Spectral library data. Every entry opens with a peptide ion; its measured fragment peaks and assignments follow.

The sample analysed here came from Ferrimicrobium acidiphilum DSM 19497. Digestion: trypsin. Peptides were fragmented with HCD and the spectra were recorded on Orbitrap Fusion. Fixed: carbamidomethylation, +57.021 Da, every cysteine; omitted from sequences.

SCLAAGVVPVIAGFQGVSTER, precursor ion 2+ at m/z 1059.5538
picco 162.197: 1
picco 173.387: 10
picco 173.406: 5
picco 248.070: 4 "b2"
picco 270.145: 3
picco 299.172: 1 "internal-AAGV"
picco 325.186: 2
picco 345.157: 2 "internal-CLA"
picco 361.154: 7 "b3"
picco 398.238: 3
picco 414.181: 3 "b4-H2O"
picco 416.199: 1 "internal-CLAA"
picco 432.191: 5 "b4"
picco 473.221: 1
picco 485.220: 2 "b5-H2O"
picco 486.236: 2
picco 492.242: 2 "y4"
picco 503.229: 3 "b5"
picco 542.241: 5 "b6-H2O"
picco 557.276: 2
picco 560.255: 5 "b6"
picco 602.302: 2
picco 614.295: 2
picco 631.325: 7 "a7"
picco 641.308: 6 "b7-H2O"
picco 648.329: 2 "y6"
picco 659.321: 13 "b7"
picco 667.370: 1
picco 680.867: 2 "y13²⁺"
picco 713.374: 2
picco 730.389: 1 "y14²⁺"
picco 740.374: 3 "b8-H2O"
picco 758.389: 7 "b8"
picco 776.395: 2 "y7"
picco 923.453: 1 "y8"
picco 980.483: 6 "y9"
picco 1051.514: 9 "y10"
picco 1150.599: 2
picco 1164.604: 8 "y11"
picco 1263.666: 2 "y12"
picco 1264.685: 1
picco 1343.709: 2 "y13-NH3"
picco 1360.722: 100 "y13"
picco 1415.720: 1
picco 1459.791: 33 "y14"
picco 1558.862: 5 "y15"
picco 1615.875: 13 "y16"
picco 1616.334: 2
picco 1616.421: 2
picco 1616.884: 14 "y16 M+1"
picco 1686.920: 6 "y17"
picco 1757.957: 3 "y18"
How sure: very high, 99%

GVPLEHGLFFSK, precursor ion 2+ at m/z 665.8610
picco 120.081: 23 "immonium F"
picco 129.102: 13 "a2"
picco 130.086: 4 "y1-NH3"
picco 134.861: 3
picco 136.076: 4
picco 142.883: 4
picco 144.120: 3
picco 147.112: 4 "y1"
picco 163.322: 3
picco 166.811: 4
picco 173.388: 36
picco 173.407: 15
picco 175.119: 7
picco 179.409: 4
picco 183.149: 13
picco 207.115: 5
picco 211.145: 10
picco 234.145: 8 "y2"
picco 284.125: 13
picco 340.186: 6 "internal-PLE"
picco 369.215: 7
picco 397.210: 11
picco 402.248: 11
picco 462.260: 5
picco 464.355: 5
picco 473.742: 6 "y8-H2O²⁺"
picco 487.078: 5
picco 516.286: 5
picco 517.276: 13
picco 528.278: 5 "y4"
picco 578.812: 8 "y10-H2O²⁺"
picco 587.819: 100 "y10²⁺"
picco 595.285: 12
picco 609.345: 21
picco 630.362: 18
picco 674.410: 8
picco 698.391: 10 "y6"
picco 725.439: 9
picco 777.423: 7
picco 794.425: 7
picco 821.481: 33
picco 828.494: 5
picco 835.452: 20 "y7"
picco 855.395: 9
picco 864.458: 7
picco 934.566: 10
picco 964.494: 17 "y8"
picco 1002.500: 6
picco 1005.599: 12
picco 1028.534: 5
picco 1077.563: 10
picco 1120.629: 19
picco 1174.631: 17 "y10"
picco 1217.673: 9
How sure: very high, 99%

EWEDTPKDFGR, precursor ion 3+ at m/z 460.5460
picco 129.102: 5
picco 130.065: 24
picco 132.081: 13
picco 139.050: 3
picco 153.066: 5
picco 157.061: 6
picco 159.092: 6 "immonium W"
picco 170.060: 6
picco 173.383: 4
picco 173.402: 7
picco 175.119: 3 "y1"
picco 187.087: 12
picco 189.087: 4 "internal-DT-CO"
picco 199.071: 2 "internal-DT-H2O"
picco 217.082: 4 "internal-DT"
picco 225.102: 4
picco 226.155: 8 "internal-PK"
picco 227.066: 3 "internal-ED-H2O"
picco 232.141: 5 "y2"
picco 245.077: 8 "internal-ED"
picco 253.097: 5
picco 270.124: 81
picco 280.108: 17
picco 288.134: 7 "a2"
picco 298.119: 35 "b2-H2O"
picco 300.119: 2
picco 311.669: 7 "y5²⁺"
picco 328.114: 4
picco 341.181: 3 "internal-PKD"
picco 360.196: 65 "y6²⁺"
picco 379.156: 2
picco 379.209: 28 "y3"
picco 388.706: 13
picco 401.715: 7 "y7-H2O²⁺"
picco 405.855: 2
picco 410.720: 35 "y7²⁺"
picco 411.857: 9
picco 412.190: 9
picco 427.162: 3 "b3-H2O"
picco 442.227: 2 "internal-DTPK"
picco 446.221: 2
picco 448.538: 3
picco 450.716: 4
picco 468.233: 39 "y8²⁺"
picco 468.310: 2
picco 494.236: 28 "y4"
picco 501.738: 7
picco 510.741: 2
picco 514.744: 14
picco 523.749: 88 "y9-H2O²⁺"
picco 532.754: 100 "y9²⁺"
picco 557.253: 2
picco 607.777: 5
picco 616.781: 3
picco 617.281: 4 "y10-NH3²⁺"
picco 622.330: 16 "y5"
picco 625.794: 6 "y10²⁺"
picco 626.295: 7 "y10²⁺ M+1"
picco 668.291: 6
picco 686.298: 5
picco 702.353: 2 "y6-NH3"
picco 719.383: 43 "y6"
picco 820.425: 4 "y7"
picco 935.455: 4 "y8"
How sure: very high, 99%

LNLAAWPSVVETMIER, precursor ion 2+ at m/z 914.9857
picco 159.091: 3 "immonium W"
picco 165.270: 1
picco 173.385: 14
picco 173.404: 14
picco 228.134: 9 "b2"
picco 250.332: 2
picco 299.172: 5 "internal-NLA"
picco 341.219: 5 "b3"
picco 353.179: 2
picco 370.208: 7 "internal-NLAA"
picco 412.258: 4 "b4"
picco 421.866: 2
picco 438.276: 2
picco 466.265: 2 "b5-NH3"
picco 483.291: 4 "b5"
picco 553.314: 2
picco 556.285: 3
picco 581.309: 3
picco 624.351: 3
picco 649.336: 3 "y5"
picco 652.349: 3 "b6-NH3"
picco 669.370: 6 "b6"
picco 673.846: 3 "y11²⁺"
picco 877.449: 5 "y7"
picco 976.518: 2 "y8"
picco 1041.480: 2
picco 1063.545: 6 "y9"
picco 1142.593: 2 "y10-H2O"
picco 1160.599: 100 "y10"
picco 1160.904: 3
picco 1346.675: 24 "y11"
picco 1417.716: 18 "y12"
picco 1488.759: 8 "y13"
How sure: very high, 99%

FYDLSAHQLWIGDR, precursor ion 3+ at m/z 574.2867
picco 159.091: 3 "immonium W"
picco 173.395: 7
picco 175.119: 9 "y1"
picco 201.123: 5 "internal-LS"
picco 229.118: 3 "internal-DL"
picco 266.125: 2 "internal-HQ"
picco 279.097: 3 "internal-YD"
picco 283.144: 60 "a2"
picco 296.136: 2 "internal-SAH"
picco 298.140: 3 "internal-DLS-H2O"
picco 311.139: 10 "b2"
picco 316.150: 2 "internal-DLS"
picco 347.168: 16 "y3"
picco 369.176: 1
picco 392.183: 2 "internal-YDL"
picco 424.194: 2 "internal-SAHQ"
picco 426.167: 12 "b3"
picco 435.235: 2 "y7-H2O²⁺"
picco 460.252: 15 "y4"
picco 495.251: 2
picco 496.252: 4
picco 512.771: 24 "y8²⁺"
picco 524.252: 6
picco 524.771: 2
picco 537.278: 3
picco 541.276: 2
picco 548.290: 10 "y9²⁺"
picco 583.293: 3 "y10-NH3²⁺"
picco 591.805: 25 "y10²⁺"
picco 631.811: 1
picco 639.343: 2 "y11-H2O²⁺"
picco 639.837: 2 "y11-NH3²⁺"
picco 646.332: 26 "y5"
picco 648.347: 26 "y11²⁺"
picco 652.307: 8
picco 687.312: 2
picco 688.346: 2
picco 696.857: 5 "y12-H2O²⁺"
picco 697.351: 12 "y12-NH3²⁺"
picco 705.861: 100 "y12²⁺"
picco 738.838: 2
picco 759.416: 25 "y6"
picco 765.390: 5
picco 778.385: 3 "y13-H2O²⁺"
picco 778.884: 5 "y13-NH3²⁺"
picco 787.225: 2
picco 787.392: 40 "y13²⁺"
picco 787.894: 48 "y13²⁺ M+1"
picco 815.370: 3
picco 836.435: 1
picco 837.451: 1
picco 869.465: 2 "y7-H2O"
picco 870.450: 4 "y7-NH3"
picco 887.475: 28 "y7"
picco 928.458: 3
picco 951.461: 4
picco 952.484: 2
picco 962.434: 2 "b8"
picco 1024.534: 14 "y8"
picco 1064.553: 3
picco 1075.519: 4 "b9"
picco 1095.569: 6 "y9"
picco 1182.598: 7 "y10"
picco 1236.595: 3
How sure: very high, 99%

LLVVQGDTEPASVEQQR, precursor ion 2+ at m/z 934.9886
picco 171.149: 5
picco 173.392: 25
picco 175.118: 4 "y1"
picco 199.182: 8 "a2"
picco 217.889: 5
picco 227.176: 31 "b2"
picco 228.135: 5 "internal-VQ"
picco 244.277: 5
picco 281.427: 5
picco 312.227: 6 "internal-LVV"
picco 326.244: 41 "b3"
picco 425.313: 10 "b4"
picco 560.286: 13 "y4"
picco 574.237: 5
picco 659.355: 6 "y5"
picco 687.355: 7
picco 687.854: 10
picco 713.832: 8 "y13-H2O²⁺"
picco 714.346: 10
picco 746.382: 13 "y6"
picco 754.857: 6
picco 914.470: 100 "y8"
picco 1043.515: 15 "y9"
picco 1066.031: 6
picco 1144.562: 26 "y10"
picco 1259.588: 19 "y11"
picco 1299.605: 7
picco 1316.615: 78 "y12"
picco 1409.681: 6
picco 1427.647: 20 "y13-NH3"
picco 1444.670: 38 "y13"
picco 1543.748: 17 "y14"
picco 1544.730: 17
picco 1750.786: 6
How sure: very high, 99%